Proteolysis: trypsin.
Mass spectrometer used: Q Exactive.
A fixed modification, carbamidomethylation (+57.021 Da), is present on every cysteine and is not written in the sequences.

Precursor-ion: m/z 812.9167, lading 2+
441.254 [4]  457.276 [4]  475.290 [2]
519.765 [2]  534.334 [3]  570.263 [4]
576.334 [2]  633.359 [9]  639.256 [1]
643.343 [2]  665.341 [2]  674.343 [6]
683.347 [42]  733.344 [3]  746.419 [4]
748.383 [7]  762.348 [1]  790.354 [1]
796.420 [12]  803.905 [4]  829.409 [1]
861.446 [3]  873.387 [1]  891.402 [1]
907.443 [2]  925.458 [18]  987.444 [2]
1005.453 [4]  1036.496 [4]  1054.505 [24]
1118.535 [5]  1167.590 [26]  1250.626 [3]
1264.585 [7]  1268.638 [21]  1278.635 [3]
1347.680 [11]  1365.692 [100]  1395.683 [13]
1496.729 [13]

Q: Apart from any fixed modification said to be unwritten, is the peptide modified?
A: No reportable modification.

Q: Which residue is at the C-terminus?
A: Lysine, written K.

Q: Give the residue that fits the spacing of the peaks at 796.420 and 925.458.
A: The spacing of 129.038 matches glutamate (E), whose residue mass is 129.043.

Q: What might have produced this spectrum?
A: KMPTLEEYGTNLTK - firm, 99%

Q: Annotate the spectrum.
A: 457.276 is y4-H2O | 475.290 is y4 | 576.334 is y5 | 633.359 is y6 | 674.343 is y12-H2O^2 | 683.347 is y12^2 | 733.344 is int. PTLEEY | 796.420 is y7 | 803.905 is p-H2O^2 | 829.409 is b7 | 907.443 is y8-H2O | 925.458 is y8 | 1036.496 is y9-H2O | 1054.505 is y9 | 1167.590 is y10 | 1250.626 is y11-H2O | 1264.585 is b11 | 1268.638 is y11 | 1347.680 is y12-H2O | 1365.692 is y12 | 1496.729 is y13

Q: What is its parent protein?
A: Chaperone protein ClpC1, chloroplastic (CLPC1, Q9FI56), residues 253 to 266; number of other genes with the same peptide: 4.

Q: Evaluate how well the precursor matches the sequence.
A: Since the calculated m/z is 812.9162, the error works out to +0.6 ppm.